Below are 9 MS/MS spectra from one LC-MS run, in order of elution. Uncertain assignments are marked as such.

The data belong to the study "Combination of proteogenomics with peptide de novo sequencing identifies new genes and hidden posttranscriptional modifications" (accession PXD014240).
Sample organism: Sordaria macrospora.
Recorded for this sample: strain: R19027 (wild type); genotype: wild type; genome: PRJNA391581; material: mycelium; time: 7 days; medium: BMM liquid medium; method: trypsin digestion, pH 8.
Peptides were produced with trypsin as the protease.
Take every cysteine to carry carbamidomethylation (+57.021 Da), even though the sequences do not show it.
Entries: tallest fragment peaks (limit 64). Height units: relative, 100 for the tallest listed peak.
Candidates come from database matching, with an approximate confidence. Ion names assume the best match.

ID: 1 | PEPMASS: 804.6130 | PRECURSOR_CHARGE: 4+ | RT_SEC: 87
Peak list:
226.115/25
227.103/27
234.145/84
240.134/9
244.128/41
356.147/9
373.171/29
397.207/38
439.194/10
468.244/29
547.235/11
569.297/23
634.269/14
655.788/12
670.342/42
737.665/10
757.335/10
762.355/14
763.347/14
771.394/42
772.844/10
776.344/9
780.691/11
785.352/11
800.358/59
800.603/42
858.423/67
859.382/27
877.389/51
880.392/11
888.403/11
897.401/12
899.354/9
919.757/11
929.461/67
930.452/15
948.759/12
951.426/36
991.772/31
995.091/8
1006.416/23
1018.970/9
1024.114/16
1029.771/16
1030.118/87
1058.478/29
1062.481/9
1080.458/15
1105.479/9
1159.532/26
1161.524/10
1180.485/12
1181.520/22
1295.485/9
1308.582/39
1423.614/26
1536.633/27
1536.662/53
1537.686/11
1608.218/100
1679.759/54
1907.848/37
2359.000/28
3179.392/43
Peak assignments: -
Peptide matches: no reliable match

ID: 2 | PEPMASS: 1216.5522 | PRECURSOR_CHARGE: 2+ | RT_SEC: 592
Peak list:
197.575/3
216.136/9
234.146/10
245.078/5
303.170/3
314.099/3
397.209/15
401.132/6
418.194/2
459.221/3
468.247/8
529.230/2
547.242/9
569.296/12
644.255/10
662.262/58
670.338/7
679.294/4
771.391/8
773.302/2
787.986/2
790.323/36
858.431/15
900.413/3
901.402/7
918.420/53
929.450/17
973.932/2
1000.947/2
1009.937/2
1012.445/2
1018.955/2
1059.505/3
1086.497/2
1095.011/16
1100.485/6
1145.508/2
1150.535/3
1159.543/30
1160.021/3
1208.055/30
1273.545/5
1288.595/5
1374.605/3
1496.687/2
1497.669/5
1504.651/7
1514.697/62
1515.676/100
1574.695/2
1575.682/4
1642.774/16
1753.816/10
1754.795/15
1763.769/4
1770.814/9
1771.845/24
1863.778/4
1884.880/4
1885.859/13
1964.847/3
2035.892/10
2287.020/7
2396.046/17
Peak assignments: -
Peptide matches: no confident match

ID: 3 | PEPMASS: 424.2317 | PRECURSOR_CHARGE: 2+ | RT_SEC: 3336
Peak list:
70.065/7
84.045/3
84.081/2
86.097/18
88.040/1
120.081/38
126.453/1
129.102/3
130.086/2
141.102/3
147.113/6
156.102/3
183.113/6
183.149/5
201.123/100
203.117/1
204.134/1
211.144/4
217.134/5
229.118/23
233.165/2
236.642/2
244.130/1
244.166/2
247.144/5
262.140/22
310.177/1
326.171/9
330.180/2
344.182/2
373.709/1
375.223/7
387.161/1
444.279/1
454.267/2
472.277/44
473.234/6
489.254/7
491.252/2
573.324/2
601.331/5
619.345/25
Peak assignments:
201.123: a2
472.277: y4
120.081: F immonium
619.345: y5
229.118: b2
262.140: y2
86.097: L/I immonium
326.171: int PLD
375.223: y3
70.065: P immonium
147.113: y1
601.331: y5-H2O
183.149: int PL-CO
211.144: int PL
129.102: y1-H2O
236.642: y4++
84.081: K-NH3 immonium
130.086: y1-NH3
454.267: y4-H2O
310.177: y5++
88.040: a1
244.130: y2-H2O
Peptide matches:
1) DLFPLDK [fairly high]
Theoretical neutral mass: 846.4487 Da; Mass error: +0.2 ppm; Intensity explained: 86%; Bond coverage: 5 of 6; Taxon: Sordaria macrospora; Order taken from the database: D1-L2

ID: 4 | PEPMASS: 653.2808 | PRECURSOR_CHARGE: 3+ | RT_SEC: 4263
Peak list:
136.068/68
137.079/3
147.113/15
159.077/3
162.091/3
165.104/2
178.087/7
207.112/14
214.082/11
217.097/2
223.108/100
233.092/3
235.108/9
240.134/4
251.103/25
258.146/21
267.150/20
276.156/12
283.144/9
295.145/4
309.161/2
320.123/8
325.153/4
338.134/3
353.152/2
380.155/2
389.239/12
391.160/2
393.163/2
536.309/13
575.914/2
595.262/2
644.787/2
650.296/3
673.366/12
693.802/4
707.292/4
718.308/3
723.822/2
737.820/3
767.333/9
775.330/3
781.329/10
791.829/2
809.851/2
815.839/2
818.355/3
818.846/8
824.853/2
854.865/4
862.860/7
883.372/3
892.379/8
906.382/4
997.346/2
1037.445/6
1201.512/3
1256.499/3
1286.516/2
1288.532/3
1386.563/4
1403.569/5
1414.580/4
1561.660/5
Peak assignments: -
Peptide matches: unknown

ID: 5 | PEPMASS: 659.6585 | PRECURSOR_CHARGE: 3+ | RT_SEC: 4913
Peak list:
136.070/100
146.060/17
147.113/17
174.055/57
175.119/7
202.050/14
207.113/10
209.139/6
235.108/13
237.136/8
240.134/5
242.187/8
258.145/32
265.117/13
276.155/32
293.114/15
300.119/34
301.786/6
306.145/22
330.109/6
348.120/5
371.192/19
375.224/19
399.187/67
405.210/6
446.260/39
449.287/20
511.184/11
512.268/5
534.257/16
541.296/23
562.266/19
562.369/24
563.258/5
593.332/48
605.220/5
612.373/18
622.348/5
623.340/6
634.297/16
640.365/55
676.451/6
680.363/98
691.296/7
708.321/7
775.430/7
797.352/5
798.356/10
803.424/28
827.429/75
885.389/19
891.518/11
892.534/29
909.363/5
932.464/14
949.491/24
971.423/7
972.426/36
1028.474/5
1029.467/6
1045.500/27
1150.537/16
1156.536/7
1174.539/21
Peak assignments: -
Peptide matches: no confident match

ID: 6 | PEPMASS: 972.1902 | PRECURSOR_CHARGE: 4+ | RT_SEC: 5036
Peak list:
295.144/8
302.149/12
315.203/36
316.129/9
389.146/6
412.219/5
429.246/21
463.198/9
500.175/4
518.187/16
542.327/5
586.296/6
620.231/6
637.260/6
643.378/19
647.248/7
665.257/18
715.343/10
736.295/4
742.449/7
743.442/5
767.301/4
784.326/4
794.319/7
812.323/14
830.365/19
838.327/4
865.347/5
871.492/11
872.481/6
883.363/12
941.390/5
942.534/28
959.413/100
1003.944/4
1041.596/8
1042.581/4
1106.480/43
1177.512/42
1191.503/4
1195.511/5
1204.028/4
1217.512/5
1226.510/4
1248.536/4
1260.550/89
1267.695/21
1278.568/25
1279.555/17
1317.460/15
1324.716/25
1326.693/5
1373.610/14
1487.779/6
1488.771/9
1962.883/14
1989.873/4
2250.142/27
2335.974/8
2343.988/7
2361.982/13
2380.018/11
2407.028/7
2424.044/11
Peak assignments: -
Peptide matches: no peptide assigned

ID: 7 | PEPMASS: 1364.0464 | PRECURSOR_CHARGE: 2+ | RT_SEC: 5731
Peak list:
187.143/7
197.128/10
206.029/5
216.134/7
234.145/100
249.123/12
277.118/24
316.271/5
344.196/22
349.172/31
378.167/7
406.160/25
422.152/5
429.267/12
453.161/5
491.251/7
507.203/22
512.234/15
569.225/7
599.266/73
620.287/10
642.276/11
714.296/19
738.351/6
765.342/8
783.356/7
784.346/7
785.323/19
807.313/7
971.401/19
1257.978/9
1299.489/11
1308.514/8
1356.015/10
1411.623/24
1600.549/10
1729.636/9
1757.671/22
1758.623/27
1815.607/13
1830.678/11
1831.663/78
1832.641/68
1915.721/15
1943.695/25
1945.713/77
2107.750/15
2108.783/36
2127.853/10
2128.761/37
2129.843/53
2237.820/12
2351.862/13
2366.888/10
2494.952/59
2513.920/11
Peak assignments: -
Peptide matches: unknown

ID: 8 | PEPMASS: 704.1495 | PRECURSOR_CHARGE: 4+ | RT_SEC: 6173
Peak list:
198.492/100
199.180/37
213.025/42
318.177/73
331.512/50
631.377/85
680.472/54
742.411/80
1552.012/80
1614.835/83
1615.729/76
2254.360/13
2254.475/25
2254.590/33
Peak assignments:
631.377: y6
742.411: y7-NH3
318.177: y3
Peptide matches:
1) ATEEIVKENKLEPILSIFQSLLNGK [low]

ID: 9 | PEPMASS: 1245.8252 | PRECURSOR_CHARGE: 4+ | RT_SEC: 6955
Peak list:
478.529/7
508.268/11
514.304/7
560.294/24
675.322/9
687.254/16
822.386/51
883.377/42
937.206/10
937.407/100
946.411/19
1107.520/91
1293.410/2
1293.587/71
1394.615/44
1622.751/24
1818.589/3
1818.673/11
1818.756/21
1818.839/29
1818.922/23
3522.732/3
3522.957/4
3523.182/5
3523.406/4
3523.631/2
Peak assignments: -
Peptide matches: none found